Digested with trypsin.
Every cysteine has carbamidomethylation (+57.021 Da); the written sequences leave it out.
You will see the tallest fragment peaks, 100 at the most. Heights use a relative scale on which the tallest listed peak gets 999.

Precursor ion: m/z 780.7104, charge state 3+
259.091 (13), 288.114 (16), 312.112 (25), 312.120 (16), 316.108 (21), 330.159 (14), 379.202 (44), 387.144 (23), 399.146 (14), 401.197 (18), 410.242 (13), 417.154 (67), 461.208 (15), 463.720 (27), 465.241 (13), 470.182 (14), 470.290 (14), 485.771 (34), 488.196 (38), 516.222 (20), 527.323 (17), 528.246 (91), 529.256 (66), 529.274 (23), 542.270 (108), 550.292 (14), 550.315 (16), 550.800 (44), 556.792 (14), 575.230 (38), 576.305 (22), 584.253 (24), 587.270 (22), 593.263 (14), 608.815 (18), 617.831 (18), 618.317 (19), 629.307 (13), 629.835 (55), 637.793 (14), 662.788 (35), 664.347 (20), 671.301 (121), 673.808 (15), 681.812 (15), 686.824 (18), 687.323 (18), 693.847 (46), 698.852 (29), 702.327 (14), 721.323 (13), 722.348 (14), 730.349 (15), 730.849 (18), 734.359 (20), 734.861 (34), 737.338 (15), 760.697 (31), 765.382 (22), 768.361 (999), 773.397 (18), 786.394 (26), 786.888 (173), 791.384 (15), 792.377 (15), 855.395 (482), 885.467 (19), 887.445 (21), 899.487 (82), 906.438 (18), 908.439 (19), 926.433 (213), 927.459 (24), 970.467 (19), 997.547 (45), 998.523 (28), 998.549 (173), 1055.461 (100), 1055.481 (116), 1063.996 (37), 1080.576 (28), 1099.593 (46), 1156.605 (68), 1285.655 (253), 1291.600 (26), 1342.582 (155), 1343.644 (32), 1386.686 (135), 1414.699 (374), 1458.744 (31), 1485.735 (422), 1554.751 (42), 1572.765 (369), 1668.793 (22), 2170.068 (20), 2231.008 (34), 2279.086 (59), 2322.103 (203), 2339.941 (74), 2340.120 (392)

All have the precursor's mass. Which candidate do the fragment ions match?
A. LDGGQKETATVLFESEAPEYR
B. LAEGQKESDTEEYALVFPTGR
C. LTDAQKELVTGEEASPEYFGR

Which one? C, LTDAQKELVTGEEASPEYFGR.

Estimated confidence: 99%
Annotation: 259.091 internal EE, 330.159 b(3), 379.202 y(3), 401.197 b(4), 463.720 y(8) 2+, 528.246 y(9) 2+, 529.256 b(5), 542.270 y(4), 584.253 y(10)-NH3 2+, 662.788 y(12)-H2O 2+, 698.852 b(13)-H2O 2+, 721.323 y(13) 2+, 734.359 b(14)-H2O 2+, 734.861 b(14)-NH3 2+, 768.361 y(6), 786.394 b(7), 786.888 b(15) 2+, 855.395 y(7), 899.487 b(8), 906.438 y(16) 2+, 926.433 y(8), 970.467 y(17) 2+, 998.549 b(9), 1055.481 y(9), 1099.593 b(10), 1156.605 b(11), 1285.655 b(12), 1342.582 y(12), 1414.699 b(13), 1485.735 b(14), 1554.751 y(14), 1572.765 b(15), 2340.120 precursor